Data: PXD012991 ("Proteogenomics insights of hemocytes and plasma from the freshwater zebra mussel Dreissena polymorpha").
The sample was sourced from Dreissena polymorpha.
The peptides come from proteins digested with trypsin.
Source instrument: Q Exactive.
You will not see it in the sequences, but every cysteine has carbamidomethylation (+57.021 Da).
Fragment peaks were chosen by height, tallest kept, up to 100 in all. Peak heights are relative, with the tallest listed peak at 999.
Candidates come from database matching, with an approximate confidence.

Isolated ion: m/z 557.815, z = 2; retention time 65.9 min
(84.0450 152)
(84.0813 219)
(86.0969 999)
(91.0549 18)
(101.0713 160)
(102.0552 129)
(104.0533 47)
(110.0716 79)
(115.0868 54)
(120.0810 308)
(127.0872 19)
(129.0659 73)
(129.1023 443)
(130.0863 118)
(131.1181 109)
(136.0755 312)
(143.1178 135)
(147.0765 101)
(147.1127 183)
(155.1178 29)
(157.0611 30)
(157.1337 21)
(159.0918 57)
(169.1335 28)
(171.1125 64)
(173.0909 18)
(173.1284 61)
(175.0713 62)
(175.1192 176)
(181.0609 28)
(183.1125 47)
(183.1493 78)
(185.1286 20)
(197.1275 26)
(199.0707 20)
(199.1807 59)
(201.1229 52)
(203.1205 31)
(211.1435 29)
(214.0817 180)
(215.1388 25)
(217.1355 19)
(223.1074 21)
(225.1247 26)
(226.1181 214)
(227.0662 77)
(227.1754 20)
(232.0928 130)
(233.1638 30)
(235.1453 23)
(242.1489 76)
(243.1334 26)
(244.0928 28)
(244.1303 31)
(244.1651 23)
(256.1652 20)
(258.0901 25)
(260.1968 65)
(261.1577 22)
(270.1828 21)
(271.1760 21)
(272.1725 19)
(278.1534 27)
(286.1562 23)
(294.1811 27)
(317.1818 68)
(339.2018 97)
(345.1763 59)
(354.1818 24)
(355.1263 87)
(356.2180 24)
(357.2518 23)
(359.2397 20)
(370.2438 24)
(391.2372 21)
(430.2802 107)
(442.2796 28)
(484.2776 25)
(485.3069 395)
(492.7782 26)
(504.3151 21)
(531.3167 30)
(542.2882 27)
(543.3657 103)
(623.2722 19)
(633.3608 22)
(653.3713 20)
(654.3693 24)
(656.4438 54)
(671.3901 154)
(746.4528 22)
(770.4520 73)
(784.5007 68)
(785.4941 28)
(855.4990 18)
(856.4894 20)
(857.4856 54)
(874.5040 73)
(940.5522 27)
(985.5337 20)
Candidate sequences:
- SSGLVWPQLK (99%)
Modifications: none
Formula: C52H83N13O14
Monoisotopic mass: 1113.6182 Da
Bond coverage: 7 of 9
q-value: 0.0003
From protein: Serine/threonine-protein kinase 11-interacting protein (DPMN_056836, A0A9D4CV64)
Species: Dreissena polymorpha
Fragment assignments:
immonium L/I 86.0969
y1-H2O 129.1023
y4 485.3069
immonium K-NH3 84.0813
y1 147.1127
b3-H2O 214.0817
immonium Q 101.0713
y5 671.3901
immonium Q-NH3 84.0450
b3 232.0928
y1-NH3 130.0863
a2 147.0765
internal PQL 339.2018
y6 770.4520
a4 317.1818
y2 260.1968
b2 175.0713
b4 345.1763
immonium W 159.0918
b2-H2O 157.0611
y8 940.5522
y3-H2O 370.2438
internal GLV 270.1828
Further peaks fit a co-eluting peptide: IQQLELLMK, charge 2, m/z 558.33; its peaks: b2 242.1489, y2 278.1534, y3 391.2372, y5 633.3608, y6 746.4528, y7 874.5040